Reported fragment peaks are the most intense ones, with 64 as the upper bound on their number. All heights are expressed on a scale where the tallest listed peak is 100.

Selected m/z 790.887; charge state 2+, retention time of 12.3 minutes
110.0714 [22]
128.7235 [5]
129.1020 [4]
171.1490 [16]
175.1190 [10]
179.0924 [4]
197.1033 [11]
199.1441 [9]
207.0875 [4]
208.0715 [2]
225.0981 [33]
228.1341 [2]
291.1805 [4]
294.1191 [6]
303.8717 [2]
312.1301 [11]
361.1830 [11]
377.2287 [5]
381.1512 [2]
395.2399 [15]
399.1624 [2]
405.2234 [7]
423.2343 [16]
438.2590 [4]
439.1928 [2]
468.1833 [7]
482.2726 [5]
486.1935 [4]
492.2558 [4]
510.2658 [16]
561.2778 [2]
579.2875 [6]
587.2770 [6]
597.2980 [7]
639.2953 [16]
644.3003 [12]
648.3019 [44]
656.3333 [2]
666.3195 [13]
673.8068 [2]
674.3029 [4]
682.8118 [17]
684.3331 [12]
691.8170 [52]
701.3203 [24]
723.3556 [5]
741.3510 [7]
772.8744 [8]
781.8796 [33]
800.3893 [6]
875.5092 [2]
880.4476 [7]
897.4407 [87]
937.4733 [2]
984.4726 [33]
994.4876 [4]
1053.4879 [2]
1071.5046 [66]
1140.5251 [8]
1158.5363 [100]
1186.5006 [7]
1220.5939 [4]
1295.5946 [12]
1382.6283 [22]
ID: VVSHSSSPVGGPEGER
Reliability: 99%
Lower-ranked matches: none in contention
Theoretical neutral mass: 1579.7590 Da | Intensity explained: 91% | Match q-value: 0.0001 | Taxon: Homo sapiens | Observed mass: 1579.759 Da | Stretches of unproven order: P12-E13, G14-E15
Fragment matches: 175.1190: y1, 361.1830: y3, 587.2770: y5, 644.3003: y6, 701.3203: y7, 800.3893: y8, 897.4407: y9, 984.4726: y10, 1071.5046: y11, 1158.5363: y12, 1295.5946: y13, 648.3019: y13^2, 1382.6283: y14, 691.8170: y14^2, 741.3510: y15^2, 199.1441: b2, 423.2343: b4, 510.2658: b5, 597.2980: b6, 684.3331: b7, 880.4476: b9, 937.4733: b10, 994.4876: b11, 1220.5939: b13, 1053.4879: y11-H2O, 1140.5251: y12-H2O, 639.2953: y13-H2O^2, 682.8118: y14-H2O^2, 405.2234: b4-H2O, 492.2558: b5-H2O, 579.2875: b6-H2O, 666.3195: b7-H2O, 171.1490: a2, 395.2399: a4, 482.2726: a5, 656.3333: a7, 781.8796: p-H2O^2, 197.1033: internal-SH-CO, 207.0875: internal-SH-H2O, 225.0981: internal-SH, 294.1191: internal-SHS-H2O, 312.1301: internal-SHS, 399.1624: internal-SHSS, 110.0714: immonium H

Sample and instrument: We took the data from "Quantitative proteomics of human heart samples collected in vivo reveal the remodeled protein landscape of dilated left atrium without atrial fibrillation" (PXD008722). The material is from Homo sapiens. Experimental condition: material: right atrium biopsy; clinical group: mitral valve regurgitation; fraction: 7. The peptides result from digestion with trypsin. The measurements used Q Exactive as the mass spectrometer and HCD for fragmentation.